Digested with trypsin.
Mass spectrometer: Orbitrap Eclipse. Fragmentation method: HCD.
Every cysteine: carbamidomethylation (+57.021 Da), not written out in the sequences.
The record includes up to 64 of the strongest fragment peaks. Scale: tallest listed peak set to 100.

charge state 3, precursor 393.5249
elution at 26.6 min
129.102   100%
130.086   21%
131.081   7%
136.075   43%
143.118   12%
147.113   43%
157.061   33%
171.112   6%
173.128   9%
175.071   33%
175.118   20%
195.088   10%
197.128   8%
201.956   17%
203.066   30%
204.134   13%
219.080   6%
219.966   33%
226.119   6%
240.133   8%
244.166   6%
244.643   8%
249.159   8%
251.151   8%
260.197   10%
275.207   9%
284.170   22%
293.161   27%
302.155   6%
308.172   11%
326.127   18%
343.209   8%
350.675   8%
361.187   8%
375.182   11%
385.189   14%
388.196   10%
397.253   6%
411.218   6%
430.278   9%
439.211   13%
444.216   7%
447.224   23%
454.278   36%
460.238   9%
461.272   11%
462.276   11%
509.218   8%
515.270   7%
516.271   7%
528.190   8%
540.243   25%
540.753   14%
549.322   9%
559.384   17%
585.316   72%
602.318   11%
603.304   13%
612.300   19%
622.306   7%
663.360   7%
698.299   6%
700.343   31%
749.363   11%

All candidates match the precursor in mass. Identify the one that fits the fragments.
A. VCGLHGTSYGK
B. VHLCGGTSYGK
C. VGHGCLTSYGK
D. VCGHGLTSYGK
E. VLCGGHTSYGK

Candidate A.

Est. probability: 0.99
Fragment annotation:
y1 147.11
y2 204.13
y6 612.30
y7 749.36
y7++ 375.18
y9++ 460.24
y10++ 540.24
y1-H2O 129.10
y1-NH3 130.09
imm Y 136.08